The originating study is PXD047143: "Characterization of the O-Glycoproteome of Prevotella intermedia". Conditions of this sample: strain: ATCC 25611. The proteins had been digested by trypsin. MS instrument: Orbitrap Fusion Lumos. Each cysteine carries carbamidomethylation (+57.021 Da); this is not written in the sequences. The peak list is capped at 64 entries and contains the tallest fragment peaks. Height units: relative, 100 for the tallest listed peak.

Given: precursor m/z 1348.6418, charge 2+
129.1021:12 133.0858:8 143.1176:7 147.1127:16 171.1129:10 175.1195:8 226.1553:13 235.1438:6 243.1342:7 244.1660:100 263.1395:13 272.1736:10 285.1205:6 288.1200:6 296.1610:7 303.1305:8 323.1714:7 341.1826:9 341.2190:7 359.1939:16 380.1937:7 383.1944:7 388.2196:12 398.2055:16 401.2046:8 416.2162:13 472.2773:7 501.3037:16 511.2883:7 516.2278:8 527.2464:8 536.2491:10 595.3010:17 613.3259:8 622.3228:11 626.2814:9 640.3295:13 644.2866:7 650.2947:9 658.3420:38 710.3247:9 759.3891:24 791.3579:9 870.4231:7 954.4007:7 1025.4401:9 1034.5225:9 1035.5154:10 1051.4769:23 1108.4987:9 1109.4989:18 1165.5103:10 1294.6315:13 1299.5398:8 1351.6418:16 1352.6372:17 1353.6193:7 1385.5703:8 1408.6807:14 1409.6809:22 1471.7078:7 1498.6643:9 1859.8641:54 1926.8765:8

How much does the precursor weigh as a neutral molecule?
Neutral mass = 2 × (m/z − 1.00728) = 2695.269 Da.

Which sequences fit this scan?
IGSTGIELTDDWGGPYFQTGEIDPK (prob. 99%)

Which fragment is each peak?
129.1021 = y1-H2O; 143.1176 = a2; 147.1127 = y1; 171.1129 = b2; 226.1553 = y2-H2O; 243.1342 = internal IE; 244.1660 = y2; 288.1200 = internal TGE; 303.1305 = internal GSTG; 341.1826 = b4-H2O; 359.1939 = b4; 388.2196 = a5; 398.2055 = b5-H2O; 401.2046 = internal TGIE; 416.2162 = b5; 472.2773 = y4; 511.2883 = b6-H2O; 536.2491 = internal PYFQ; 640.3295 = b7-H2O; 658.3420 = b7; 759.3891 = y7; 870.4231 = y8-NH3; 1034.5225 = y9; 1294.6315 = y11; 1351.6418 = y12; 1352.6372 = y12 isotope; 1408.6807 = y13; 1409.6809 = y13 isotope

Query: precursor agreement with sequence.
Expected m/z 1348.6399; deviation +1.4 ppm.

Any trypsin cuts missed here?
No site was missed.

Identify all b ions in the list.
b2, b4, b5 and b7.

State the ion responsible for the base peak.
The ion at m/z 244.1660 is y2, corresponding to the last 2 residues (PK), charge 1+.